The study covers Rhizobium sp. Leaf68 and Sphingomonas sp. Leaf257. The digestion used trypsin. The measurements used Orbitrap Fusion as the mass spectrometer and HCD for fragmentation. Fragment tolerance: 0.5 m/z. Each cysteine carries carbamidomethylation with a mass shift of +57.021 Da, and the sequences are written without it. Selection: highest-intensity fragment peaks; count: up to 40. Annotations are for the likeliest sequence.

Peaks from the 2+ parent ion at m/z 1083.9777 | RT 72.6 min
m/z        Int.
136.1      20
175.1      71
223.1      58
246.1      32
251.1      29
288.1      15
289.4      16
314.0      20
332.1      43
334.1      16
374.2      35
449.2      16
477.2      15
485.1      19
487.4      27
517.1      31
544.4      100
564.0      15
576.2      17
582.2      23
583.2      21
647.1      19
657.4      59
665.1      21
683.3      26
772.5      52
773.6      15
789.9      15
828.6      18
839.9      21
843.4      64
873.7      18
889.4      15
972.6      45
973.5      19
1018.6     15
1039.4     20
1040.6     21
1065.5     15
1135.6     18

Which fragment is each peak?
175.1: y1 +R
246.1: y2 +A
374.2: y3 +Q
487.4: y4 +L
544.4: y5 +G
657.4: y6 +L
772.5: y7 +D
843.4: y8 +A
972.6: y9 +E
1135.6: y10 +Y
1040.6: y18²⁺
251.1: b2 +SY
582.2: b5 +TDD
683.3: b6 +T
334.1: b3-H2O
449.2: b4-H2O
665.1: b6-H2O
223.1: a2
136.1: Y immonium
773.6: y7 13C
973.5: y9 13C

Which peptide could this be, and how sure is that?
SYTDDTYDAYEADLGLQAR
Confidence: 99%

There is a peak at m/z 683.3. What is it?
m/z 683.3 represents b6, namely the first 6 residues (SYTDDT), charge 1+.

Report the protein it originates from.
Thymidylate kinase (tmk, A0A7Y7UR75, Sphingomonas sanguinis), residues 158 to 176.

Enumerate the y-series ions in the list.
y1, y2, y3, y4, y5, y6, y7, y8, y9, y10 and y18.